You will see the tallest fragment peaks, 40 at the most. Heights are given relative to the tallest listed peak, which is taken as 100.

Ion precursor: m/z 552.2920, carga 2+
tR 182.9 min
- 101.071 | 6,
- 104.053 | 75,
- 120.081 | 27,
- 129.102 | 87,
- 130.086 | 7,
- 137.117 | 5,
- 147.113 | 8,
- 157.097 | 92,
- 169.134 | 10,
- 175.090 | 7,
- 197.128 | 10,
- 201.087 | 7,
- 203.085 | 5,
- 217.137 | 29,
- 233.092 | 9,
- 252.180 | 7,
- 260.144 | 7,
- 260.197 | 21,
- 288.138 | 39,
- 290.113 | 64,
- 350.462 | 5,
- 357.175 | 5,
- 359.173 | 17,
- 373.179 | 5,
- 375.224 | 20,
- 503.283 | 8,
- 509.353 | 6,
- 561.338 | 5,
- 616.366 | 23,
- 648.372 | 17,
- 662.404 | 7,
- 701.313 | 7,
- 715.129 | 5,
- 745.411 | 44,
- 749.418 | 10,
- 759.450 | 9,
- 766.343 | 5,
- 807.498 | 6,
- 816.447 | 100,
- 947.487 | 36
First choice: (carb)-LMAEIQDLK (prob. 99%)
Modifications: carbamylation on the N-terminus | Chemical formula: C47H82N12O16S | Explained intensity: 71% | Backbone bonds with an ion: 8 of 8 | Protein's organism: Homo sapiens | Observed mass: 1102.569 Da | Order not fixed by the main ion series: none
Ions assigned:
  101.071 immonium Q
  104.053 immonium M
  129.102 a1
  130.086 y1-NH3
  147.113 y1
  157.097 b1
  175.090 int(MA-CO)
  201.087 int(AE)
  203.085 int(MA)
  260.144 a2
  260.197 y2
  288.138 b2
  357.175 int(IQD)
  359.173 b3
  375.224 y3
  503.283 y4
  616.366 y5
  745.411 y6
  816.447 y7
  947.487 y8

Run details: Origin (species): Homo sapiens. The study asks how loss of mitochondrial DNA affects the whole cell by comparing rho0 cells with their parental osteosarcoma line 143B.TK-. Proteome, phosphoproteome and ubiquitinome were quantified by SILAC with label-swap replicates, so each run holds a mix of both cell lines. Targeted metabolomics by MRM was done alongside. Sample details: material: cells; strain: 143B.TK- and its rho0 derivative (mixed); method: SILAC labelling, Q Exactive; silac mix: rho0 cells versus parental 143B.TK- cells. Digested with trypsin. Spectra were acquired by HCD fragmentation.